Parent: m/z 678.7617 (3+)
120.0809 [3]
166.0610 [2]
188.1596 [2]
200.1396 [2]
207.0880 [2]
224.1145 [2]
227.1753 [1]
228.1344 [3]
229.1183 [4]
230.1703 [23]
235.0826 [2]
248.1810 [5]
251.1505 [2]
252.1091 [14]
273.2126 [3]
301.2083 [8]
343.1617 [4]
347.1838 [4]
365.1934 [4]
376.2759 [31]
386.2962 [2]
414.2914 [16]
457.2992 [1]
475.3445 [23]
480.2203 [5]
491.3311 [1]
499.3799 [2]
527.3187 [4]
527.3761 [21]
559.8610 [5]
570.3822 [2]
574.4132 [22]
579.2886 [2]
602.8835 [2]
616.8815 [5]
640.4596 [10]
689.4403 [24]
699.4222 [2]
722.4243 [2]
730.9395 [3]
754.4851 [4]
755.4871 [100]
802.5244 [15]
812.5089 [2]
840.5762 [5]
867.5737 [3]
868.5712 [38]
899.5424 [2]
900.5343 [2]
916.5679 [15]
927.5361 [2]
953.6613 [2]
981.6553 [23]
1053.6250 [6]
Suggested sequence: [TMT6plex]-ALILDIIHNIDVVK[TMT6plex] - firm
Mods: a TMT 6/10/11-plex tag on the N-terminus and a TMT 6/10/11-plex tag on K14; Molecular formula: C89[13C]8H166N20[15N]2O24; Precursor mass error: -1.1 ppm; Share of listed intensity explained: 92%; Cleavages seen: 13 of 13; Source protein: Cytoplasmic dynein 2 heavy chain 1 (DYNC2H1, Q8NCM8); Residues: 1598-1611; Taxon: Homo sapiens; Observed mass: 2033.263 Da
Peak labels:
200.1396,int. NI-CO
224.1145,int. HN-CO
227.1753,int. LI
228.1344,int. NI
229.1183,int. LD
230.1703,tag ion
251.1505,int. IH
252.1091,int. HN
273.2126,a1
301.2083,b1
343.1617,int. NID
365.1934,int. IHN
376.2759,y1
386.2962,a2
414.2914,b2
475.3445,y2
480.2203,int. HNID
499.3799,a3
527.3187,y7(2+)
527.3761,b3
559.8610,b8(2+)
574.4132,y3
616.8815,b9(2+)
640.4596,b4
689.4403,y4
722.4243,b11-NH3(2+)
730.9395,b11(2+)
755.4871,b5
802.5244,y5
840.5762,a6
868.5712,b6
899.5424,y6-NH3
916.5679,y6
953.6613,a7
981.6553,b7
1053.6250,y7

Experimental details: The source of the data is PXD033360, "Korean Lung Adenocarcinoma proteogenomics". Sample from Homo sapiens. Sample details: material: lung tissue; clinical group: never-smoker lung adenocarcinoma without EGFR or ALK alteration; extract: tryptic peptides, high-pH reversed-phase fraction, global proteome; fraction: 2. Digest: trypsin. Instrument = Q Exactive; fragmentation = HCD.